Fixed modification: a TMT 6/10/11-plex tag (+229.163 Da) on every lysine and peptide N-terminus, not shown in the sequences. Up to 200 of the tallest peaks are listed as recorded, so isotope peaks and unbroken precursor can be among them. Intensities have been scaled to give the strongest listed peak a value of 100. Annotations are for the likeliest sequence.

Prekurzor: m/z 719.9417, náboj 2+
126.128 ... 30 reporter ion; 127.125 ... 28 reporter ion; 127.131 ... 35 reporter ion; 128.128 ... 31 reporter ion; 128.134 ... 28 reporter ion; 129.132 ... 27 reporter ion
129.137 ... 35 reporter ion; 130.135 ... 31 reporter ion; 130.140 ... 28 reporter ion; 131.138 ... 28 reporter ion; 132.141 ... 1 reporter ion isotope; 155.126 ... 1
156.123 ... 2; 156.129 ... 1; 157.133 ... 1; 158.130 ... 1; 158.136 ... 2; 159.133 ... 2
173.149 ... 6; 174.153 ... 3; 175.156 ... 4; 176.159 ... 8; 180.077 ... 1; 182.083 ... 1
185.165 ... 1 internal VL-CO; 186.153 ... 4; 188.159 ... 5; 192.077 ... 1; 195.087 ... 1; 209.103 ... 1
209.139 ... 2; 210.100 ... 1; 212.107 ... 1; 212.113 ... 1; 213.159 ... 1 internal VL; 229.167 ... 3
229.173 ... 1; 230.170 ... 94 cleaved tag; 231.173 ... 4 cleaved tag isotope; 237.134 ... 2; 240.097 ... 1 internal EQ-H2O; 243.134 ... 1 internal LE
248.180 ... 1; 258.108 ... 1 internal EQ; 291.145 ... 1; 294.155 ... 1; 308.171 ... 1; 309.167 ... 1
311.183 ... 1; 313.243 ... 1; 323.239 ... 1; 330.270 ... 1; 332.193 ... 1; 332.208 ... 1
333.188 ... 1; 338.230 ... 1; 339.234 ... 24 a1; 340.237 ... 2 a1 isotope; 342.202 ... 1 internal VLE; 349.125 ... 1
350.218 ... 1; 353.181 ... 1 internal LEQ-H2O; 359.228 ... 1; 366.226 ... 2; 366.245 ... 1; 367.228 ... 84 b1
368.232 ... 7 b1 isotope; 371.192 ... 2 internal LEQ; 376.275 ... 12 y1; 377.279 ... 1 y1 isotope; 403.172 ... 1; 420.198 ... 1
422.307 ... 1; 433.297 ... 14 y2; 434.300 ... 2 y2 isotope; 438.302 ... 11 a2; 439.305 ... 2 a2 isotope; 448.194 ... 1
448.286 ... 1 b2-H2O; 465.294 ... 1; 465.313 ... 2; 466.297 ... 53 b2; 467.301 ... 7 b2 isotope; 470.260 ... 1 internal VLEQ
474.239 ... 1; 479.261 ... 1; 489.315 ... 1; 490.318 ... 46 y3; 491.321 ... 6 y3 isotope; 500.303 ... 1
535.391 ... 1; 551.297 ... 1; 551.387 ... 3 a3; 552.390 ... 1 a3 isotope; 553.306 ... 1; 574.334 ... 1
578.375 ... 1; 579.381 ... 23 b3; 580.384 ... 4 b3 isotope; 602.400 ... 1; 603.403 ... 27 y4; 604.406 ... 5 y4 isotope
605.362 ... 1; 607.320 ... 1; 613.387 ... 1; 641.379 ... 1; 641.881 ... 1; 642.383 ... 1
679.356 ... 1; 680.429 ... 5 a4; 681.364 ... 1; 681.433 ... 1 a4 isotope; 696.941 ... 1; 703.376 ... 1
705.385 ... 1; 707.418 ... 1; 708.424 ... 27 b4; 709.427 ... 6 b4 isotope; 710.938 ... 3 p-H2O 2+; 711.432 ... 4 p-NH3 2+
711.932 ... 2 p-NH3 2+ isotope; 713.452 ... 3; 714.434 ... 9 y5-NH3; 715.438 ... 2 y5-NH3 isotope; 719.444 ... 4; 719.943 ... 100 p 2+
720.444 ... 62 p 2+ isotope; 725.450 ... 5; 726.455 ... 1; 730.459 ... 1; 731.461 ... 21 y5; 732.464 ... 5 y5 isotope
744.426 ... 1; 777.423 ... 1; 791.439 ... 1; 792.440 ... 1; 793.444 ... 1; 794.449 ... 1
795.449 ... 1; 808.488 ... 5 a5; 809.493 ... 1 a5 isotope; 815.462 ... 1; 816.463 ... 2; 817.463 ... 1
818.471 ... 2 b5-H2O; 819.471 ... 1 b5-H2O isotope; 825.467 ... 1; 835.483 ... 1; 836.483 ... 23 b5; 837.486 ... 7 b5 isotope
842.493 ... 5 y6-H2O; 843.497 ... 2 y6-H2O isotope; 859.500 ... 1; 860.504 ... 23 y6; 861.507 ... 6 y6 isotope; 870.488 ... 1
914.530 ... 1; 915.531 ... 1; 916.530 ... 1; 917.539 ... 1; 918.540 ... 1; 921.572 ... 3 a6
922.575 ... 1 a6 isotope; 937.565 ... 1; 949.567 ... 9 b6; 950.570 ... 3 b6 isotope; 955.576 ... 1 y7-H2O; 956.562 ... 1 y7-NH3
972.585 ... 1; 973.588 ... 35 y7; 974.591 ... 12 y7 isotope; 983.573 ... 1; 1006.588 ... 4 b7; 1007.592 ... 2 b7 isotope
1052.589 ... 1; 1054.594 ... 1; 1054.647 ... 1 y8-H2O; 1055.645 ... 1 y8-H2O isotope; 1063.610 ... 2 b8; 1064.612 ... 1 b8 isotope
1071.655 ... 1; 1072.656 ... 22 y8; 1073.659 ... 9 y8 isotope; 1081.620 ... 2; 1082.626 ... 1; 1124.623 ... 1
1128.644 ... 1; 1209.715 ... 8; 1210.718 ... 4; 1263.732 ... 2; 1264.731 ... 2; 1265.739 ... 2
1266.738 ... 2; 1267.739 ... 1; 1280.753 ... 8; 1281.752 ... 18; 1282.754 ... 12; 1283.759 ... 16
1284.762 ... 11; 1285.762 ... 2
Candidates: {"HVLEQLGGK": 0.99}
Calculated monoisotopic mass: 1437.8709 Da | Precursor mass error: -1.5 ppm | Share of listed intensity explained: 84% | Bonds covered: 8 of 8 | Source protein: V-type proton ATPase subunit H (VhaSFD, Q9V3J1) | Location: 405-413 | Organism: Drosophila melanogaster | Precursor neutral mass: 1437.869 Da

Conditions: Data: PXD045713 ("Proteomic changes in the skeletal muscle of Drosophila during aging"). Derived from Drosophila melanogaster. Experimental condition: run type: fraction series; strain: w1118; material: thorax (skeletal muscle), male; mixed conditions: age 1 week and 8 weeks; fraction: 3. Proteins were proteolysed with trypsin. For these measurements the instrument was Orbitrap Fusion and fragmentation was done by HCD.